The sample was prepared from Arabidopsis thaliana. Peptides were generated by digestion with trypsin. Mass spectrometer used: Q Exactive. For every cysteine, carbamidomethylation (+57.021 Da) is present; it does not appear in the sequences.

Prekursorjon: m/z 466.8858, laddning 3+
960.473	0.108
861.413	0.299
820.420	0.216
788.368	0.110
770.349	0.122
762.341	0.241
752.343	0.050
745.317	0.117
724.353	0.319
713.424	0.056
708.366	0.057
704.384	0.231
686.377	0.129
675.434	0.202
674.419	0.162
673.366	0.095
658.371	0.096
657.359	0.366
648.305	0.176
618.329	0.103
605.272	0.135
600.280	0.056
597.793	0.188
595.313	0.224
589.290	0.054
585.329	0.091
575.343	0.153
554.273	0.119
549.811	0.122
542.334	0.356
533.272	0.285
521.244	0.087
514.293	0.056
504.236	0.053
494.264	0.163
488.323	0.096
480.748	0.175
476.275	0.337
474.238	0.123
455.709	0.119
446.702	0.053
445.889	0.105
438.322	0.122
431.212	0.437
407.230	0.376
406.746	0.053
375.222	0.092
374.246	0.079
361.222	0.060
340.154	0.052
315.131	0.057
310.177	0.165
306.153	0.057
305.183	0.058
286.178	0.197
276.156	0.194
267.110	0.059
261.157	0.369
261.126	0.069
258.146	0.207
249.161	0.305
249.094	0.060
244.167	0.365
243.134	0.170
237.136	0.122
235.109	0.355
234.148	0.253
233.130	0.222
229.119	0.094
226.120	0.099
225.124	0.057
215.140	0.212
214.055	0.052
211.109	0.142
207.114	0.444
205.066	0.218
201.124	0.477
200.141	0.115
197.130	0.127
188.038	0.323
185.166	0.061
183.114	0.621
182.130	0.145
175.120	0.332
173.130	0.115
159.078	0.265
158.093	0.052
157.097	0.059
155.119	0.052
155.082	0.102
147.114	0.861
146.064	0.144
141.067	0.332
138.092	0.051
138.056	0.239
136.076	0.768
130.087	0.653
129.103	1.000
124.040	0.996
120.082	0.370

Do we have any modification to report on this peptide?
Reportable modification: yes; oxidation on M2.

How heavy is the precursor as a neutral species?
A neutral mass of 1397.636 Da follows from (m/z − 1.00728) × 3.

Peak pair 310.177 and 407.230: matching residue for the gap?
The gap is 97.053, which matches proline (P), residue mass 97.053.

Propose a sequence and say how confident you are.
GM[Oxidation]SFVHETSPYK
Certainty: very strong

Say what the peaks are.
129.103  y1-H2O
147.114  y1
136.076  imm Y
130.087  y1-NH3
431.212  y7^2
407.230  y3
120.082  imm F
141.067  b2-CH4SO
724.353  y6
861.413  y7
595.313  y5
205.066  b2
597.793  y10^2
480.748  y8^2
310.177  y2
494.264  y4
474.238  b5-CH4SO
554.273  y9^2
960.473  y8
589.290  y10-NH3^2